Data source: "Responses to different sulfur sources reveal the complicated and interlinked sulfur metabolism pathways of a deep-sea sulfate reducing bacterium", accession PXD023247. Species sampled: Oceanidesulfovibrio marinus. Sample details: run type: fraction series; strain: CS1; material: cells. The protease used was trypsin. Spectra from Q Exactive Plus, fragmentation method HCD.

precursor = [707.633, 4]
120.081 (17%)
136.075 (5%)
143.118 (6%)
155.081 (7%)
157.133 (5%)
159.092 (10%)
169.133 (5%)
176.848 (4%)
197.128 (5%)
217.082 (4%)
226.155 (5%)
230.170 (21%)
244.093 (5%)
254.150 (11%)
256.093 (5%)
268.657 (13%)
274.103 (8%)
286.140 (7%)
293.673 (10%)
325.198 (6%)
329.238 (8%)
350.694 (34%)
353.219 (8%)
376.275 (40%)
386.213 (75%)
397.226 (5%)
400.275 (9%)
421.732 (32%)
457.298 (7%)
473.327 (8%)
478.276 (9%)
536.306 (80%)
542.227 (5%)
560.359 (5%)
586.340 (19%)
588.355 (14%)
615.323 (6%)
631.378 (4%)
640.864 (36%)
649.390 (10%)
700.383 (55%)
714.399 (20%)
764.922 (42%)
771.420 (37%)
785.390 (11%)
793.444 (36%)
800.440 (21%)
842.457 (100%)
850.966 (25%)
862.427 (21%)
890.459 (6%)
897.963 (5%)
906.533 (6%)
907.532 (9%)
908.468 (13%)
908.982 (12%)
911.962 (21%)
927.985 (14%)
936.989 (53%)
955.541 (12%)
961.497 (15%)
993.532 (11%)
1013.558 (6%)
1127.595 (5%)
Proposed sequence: not identified
Precursor neutral mass: 2826.503 Da